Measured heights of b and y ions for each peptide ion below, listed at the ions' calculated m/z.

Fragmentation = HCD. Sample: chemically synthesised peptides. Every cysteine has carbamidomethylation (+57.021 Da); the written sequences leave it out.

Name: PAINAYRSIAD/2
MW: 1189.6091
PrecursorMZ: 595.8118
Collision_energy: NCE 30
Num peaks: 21
134.045 5 y1
169.097 100 b2
205.082 13 y2
282.181 21 b3
393.716 4 b7++
396.224 9 b4
437.233 22 b8++
467.261 5 b5
493.775 12 b9++
511.767 2 y9++
529.293 17 b10++
561.299 7 y5
724.362 22 y6
786.426 2 b7
795.400 26 y7
873.458 7 b8
909.442 66 y8
986.542 7 b9
1022.527 49 y9
1057.579 2 b10
1093.564 28 y10

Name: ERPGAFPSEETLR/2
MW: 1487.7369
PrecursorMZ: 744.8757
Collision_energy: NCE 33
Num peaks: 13
175.119 55 y1
286.151 55 b2
389.251 27 y3
518.293 18 y4
602.304 27 y11++
658.331 18 b6
680.354 73 y12++
831.421 45 y7
971.458 9 b9
978.489 18 y8
1100.501 18 b10
1203.600 100 y11
1314.632 9 b12

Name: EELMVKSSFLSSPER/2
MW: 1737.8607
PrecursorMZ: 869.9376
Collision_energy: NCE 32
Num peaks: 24
175.119 10 y1
259.092 38 b2
372.177 65 b3
401.214 7 y3
409.210 11 b7++
488.246 7 y4
503.217 20 b4
569.299 15 y10++
575.278 18 y5
602.285 7 b5
618.833 8 y11++
684.353 13 y12++
688.362 14 y6
740.895 19 y13++
805.416 6 y14++
817.412 6 b7
835.431 16 y7
904.444 3 b8
922.463 28 y8
1009.495 100 y9
1137.590 82 y10
1236.658 39 y11
1367.699 13 y12
1480.783 3 y13

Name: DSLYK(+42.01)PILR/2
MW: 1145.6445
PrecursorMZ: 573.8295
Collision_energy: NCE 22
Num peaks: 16
175.119 6 y1
203.066 10 b2
288.203 4 y2
316.150 32 b3
334.726 3 y5++
416.258 48 y6++
472.800 70 y7++
479.214 19 b4
498.340 100 y4
516.316 4 y8++
649.319 25 b5
668.445 72 y5
831.509 91 y6
859.456 2 b7
944.593 9 y7
972.540 2 b8